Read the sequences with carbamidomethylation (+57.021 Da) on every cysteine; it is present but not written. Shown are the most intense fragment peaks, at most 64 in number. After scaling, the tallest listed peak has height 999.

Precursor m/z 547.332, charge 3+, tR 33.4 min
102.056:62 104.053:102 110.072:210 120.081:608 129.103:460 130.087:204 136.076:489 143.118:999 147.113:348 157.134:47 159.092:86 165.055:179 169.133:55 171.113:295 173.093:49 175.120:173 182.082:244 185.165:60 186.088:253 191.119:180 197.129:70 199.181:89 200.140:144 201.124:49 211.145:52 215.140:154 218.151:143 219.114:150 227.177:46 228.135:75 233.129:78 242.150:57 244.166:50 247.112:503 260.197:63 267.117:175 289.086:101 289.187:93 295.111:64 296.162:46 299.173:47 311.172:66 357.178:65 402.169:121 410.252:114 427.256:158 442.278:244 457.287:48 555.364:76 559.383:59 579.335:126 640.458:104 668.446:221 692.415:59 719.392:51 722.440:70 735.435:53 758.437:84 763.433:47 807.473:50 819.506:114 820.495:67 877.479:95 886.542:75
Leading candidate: GIANITALKDQLLAAK
Match confidence: probable
Intensity explained: 33% | Protein's organism: Homo sapiens | Neutral mass: 1638.974 Da | Residues whose order the peaks leave open: G1-I2, N4-L8, D10-L13
What each peak is: {"129.103": "y1-H2O", "130.087": "y1-NH3", "143.118": "a2", "147.113": "y1", "171.113": "b2", "200.140": "y2-H2O", "201.124": "y2-NH3", "218.151": "y2", "242.150": "b3", "289.187": "y3", "299.173": "IAN internal", "357.178": "DQL internal", "735.435": "y14++", "758.437": "y7", "820.495": "prec++", "886.542": "y8"}

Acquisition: This one is from Homo sapiens. Recorded for this sample: run type: fraction series; material: post-mortem brain tissue; clinical group: dementia; fraction: ERLIC fraction 04. Fragmented using HCD.